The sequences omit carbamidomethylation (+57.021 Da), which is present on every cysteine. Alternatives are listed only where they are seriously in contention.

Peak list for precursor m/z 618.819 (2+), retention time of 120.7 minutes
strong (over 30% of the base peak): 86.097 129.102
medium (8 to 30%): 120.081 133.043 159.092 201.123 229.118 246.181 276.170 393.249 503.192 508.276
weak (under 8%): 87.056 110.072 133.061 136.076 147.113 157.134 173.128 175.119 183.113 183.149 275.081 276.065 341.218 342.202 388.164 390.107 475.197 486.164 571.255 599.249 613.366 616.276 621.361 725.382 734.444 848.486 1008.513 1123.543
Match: IDCNLLDFKV - 0.99
PTMs: only the fixed ones
Calculated monoisotopic mass: 1235.6220 Da
Bonds covered: 8 of 9
Neutral mass: 1235.623 Da
Ions assigned:
246.181 y2
393.249 y3
508.276 y4
621.361 y5
734.444 y6
848.486 y7
1008.513 y8
1123.543 y9
229.118 b2
503.192 b4
616.276 b5
486.164 b4-NH3
599.249 b5-NH3
201.123 a2
475.197 a4
275.081 internal-CN
276.065 internal-DC
276.170 internal-FK
341.218 internal-NLL
342.202 internal-LLD
388.164 internal-CNL
390.107 internal-DCN
86.097 Imm-L/I
87.056 Imm-N
120.081 Imm-F
133.043 Imm-C(cam)

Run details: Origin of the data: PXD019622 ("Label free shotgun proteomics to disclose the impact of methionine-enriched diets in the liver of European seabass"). The biological material was derived from Dicentrarchus labrax. Experimental condition: material: liver; time: 85 days of feeding. The proteins were cleaved with trypsin. Run on Q Exactive.